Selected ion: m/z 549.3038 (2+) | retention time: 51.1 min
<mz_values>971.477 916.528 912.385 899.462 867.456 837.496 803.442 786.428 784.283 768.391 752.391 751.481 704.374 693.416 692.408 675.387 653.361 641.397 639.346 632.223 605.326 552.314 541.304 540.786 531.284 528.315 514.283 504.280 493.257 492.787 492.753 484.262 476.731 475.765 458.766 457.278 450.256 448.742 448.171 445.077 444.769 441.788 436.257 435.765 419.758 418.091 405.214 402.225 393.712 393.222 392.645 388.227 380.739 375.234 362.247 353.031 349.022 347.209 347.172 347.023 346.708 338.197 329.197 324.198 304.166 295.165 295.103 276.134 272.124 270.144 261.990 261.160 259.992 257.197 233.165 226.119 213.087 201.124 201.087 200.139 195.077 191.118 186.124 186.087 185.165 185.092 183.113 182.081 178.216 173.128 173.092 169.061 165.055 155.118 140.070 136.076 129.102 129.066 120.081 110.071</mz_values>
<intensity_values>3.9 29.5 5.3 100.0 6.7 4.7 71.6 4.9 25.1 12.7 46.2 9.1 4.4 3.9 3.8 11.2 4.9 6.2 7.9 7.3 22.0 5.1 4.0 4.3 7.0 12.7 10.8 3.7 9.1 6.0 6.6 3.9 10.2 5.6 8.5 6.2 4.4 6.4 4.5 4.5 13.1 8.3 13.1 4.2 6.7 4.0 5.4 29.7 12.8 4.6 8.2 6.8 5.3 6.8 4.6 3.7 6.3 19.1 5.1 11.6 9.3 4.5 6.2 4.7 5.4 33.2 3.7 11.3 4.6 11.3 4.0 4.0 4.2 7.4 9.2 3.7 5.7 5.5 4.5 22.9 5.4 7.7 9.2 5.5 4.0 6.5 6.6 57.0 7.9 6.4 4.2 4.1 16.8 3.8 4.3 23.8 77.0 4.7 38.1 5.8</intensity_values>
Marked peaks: 182.081: y1, 295.165: y2, 257.197: b2, 457.278: b4, 528.315: b5, 675.387: b6, 338.197: b6^2, 803.442: b7, 402.225: b7^2, 916.528: b8, 458.766: b8^2, 405.214: y3-18, 393.222: b7-18^2, 393.712: b7-17^2, 450.256: b8-17^2, 540.786: precursor-17^2, 272.124: int AEA, 347.172: int AFQ, 120.081: immonium F, 136.076: immonium Y
Hits:
1) KKAEAFQLY 99%
Precursor error: +1.2 ppm
Intensity explained: 32%
Bond coverage: 6 of 8
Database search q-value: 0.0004
Source protein: Flotillin-1 (FLOT1, O75955)
Species: Homo sapiens
Order not fixed by the main ion series: A3-E4
Apparently also in the isolation window: AKFFTESRL/2 at m/z 549.80, with 200.139: b2, 347.209: b3, 375.234: y3, 504.280: y4, 605.326: y5, 752.391: y6, 899.462: y7

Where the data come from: This one is from Homo sapiens. Conditions of this sample: extract: HLA-I bound peptides (immunoprecipitation). Prep note: protease digestion skipped. Mass spectrometer Orbitrap Fusion Lumos, fragmentation HCD.